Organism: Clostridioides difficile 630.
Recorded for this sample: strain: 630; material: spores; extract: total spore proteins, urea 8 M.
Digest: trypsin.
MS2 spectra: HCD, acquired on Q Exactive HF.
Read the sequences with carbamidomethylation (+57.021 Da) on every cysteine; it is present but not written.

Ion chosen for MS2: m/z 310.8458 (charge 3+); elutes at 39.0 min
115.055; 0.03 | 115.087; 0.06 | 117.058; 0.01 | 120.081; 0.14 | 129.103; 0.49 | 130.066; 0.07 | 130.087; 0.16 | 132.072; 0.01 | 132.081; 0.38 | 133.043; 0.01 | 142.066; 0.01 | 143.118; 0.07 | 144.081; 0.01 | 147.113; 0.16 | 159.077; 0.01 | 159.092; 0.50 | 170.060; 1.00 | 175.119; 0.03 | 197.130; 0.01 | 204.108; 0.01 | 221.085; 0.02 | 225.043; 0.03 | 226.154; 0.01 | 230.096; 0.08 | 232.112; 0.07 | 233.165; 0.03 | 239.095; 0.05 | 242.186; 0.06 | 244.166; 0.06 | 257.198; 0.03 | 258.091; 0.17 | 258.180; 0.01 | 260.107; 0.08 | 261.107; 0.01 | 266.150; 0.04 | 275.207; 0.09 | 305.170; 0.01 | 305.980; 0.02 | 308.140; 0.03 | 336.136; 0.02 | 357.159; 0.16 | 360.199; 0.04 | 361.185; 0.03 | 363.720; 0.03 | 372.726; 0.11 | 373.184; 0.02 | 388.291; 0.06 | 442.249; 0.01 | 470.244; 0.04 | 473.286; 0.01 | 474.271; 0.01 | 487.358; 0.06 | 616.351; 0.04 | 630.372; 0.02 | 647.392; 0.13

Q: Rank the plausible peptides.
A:
- WPCVLKK - very high

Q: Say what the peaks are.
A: imm W (159.092), y1-18 (129.103), y1 (147.113), int PCV (357.159), y1-17 (130.087), y5 (647.392), y6^2 (372.726), y2 (275.207), y4 (487.358), y3 (388.291), int PCVL (470.244), y2-18 (257.198), y5-17 (630.372), prec-17^3 (305.170), imm C(cam) (133.043), y2-17 (258.180)